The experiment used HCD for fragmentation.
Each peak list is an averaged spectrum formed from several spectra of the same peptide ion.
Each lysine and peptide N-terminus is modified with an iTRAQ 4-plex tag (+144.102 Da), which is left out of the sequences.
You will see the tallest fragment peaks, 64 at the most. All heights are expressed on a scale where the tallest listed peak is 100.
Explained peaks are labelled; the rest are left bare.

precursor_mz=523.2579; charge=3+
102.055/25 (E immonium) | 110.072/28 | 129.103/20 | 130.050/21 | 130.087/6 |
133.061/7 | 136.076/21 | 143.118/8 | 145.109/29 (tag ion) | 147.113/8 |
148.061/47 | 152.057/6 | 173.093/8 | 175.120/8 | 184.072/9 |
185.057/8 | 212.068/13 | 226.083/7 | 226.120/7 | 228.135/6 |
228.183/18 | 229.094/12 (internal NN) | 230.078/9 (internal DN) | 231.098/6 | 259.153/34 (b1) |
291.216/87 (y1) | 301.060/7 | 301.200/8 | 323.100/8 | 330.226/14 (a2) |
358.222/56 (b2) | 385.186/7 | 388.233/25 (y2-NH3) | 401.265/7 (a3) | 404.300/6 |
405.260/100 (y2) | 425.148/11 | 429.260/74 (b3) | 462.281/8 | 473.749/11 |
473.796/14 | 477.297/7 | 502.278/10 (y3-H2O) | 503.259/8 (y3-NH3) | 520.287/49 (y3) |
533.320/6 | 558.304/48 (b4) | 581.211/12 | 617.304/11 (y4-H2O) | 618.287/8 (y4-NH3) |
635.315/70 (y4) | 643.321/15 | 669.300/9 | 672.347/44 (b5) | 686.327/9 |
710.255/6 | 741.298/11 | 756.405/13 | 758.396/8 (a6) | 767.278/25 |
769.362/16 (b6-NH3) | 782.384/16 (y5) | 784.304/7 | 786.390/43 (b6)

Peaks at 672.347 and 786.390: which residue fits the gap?
That is a gap of 114.043, so it matches asparagine (N) (residue mass 114.043).

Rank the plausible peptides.
NVAENNFDDNK [99%]

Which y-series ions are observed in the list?
y1, y2, y3, y4 and y5.